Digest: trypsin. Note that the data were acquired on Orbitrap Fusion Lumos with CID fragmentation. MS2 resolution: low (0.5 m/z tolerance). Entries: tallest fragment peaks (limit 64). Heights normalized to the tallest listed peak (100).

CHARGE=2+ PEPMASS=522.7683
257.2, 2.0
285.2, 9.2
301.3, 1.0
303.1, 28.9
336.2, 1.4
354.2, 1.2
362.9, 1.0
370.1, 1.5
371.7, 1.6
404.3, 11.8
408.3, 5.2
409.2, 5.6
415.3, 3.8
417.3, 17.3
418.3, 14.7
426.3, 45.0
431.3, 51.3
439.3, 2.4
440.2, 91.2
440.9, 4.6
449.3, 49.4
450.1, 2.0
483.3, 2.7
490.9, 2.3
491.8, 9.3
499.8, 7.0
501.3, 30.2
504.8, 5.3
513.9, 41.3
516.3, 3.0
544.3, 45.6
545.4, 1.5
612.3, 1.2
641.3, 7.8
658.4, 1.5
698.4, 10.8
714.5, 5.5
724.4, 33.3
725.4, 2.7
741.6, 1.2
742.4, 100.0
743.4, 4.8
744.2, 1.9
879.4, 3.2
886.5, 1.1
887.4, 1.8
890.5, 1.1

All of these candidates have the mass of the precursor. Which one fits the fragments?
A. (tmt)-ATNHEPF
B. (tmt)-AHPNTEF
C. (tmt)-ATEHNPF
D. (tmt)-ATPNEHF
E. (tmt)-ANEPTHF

E ((tmt)-ANEPTHF). Match counts for b and y ions: 5 for A, 4 for B, 6 for C, 7 for D and 11 for E.

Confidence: 99%
Assigned peaks: y2-H2O = 285.2; y2 = 303.1; y3 = 404.3; b2 = 415.3; b6²⁺ = 440.2; y4-H2O = 483.3; y4 = 501.3; prec-H2O²⁺ = 513.9; a3 = 516.3; b3 = 544.3; b3 M+1 = 545.4; b4 = 641.3; a5 = 714.5; b5-H2O = 724.4; b5 = 742.4; b5 M+1 = 743.4; b6 = 879.4